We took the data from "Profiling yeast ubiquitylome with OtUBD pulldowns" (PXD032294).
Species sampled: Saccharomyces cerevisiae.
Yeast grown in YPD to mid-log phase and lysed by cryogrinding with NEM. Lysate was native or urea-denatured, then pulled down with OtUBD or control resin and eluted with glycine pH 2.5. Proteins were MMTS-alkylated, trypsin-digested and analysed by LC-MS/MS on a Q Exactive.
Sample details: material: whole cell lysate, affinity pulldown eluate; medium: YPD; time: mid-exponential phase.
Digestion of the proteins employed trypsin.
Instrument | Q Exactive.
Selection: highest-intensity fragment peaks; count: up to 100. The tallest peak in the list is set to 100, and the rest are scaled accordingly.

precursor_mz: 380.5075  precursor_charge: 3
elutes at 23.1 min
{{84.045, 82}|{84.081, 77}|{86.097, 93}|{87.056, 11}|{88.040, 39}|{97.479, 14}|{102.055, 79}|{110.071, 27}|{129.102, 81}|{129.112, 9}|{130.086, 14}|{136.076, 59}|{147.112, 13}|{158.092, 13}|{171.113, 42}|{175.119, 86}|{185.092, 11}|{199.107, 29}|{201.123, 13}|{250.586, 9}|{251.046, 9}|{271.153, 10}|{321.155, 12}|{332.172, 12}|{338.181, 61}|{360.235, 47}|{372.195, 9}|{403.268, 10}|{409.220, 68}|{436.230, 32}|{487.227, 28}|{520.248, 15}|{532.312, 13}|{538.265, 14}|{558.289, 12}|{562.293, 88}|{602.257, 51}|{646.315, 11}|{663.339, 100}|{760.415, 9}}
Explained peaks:
y1+ 175.119
y2+ 338.181
y3+ 409.220
y4+ 538.265
b2+ 271.153
b3+ 372.195
b4+ 487.227
b5+ 602.257
y1-NH3+ 158.092
y2-NH3+ 321.155
y4-H2O+ 520.248
a1+ 87.056
imm(E-H2O) 84.045
imm(D) 88.040
imm(E) 102.055
imm(Y) 136.076
Suggested sequence: NRTDDEAYR
How sure: secure
Modifications: none
Bond coverage: 7 of 8
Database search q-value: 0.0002
Protein match: Phosphatidylinositol 4-kinase PIK1 (PIK1, P39104)
Species: Saccharomyces cerevisiae
Residues whose order the peaks leave open: N1-R2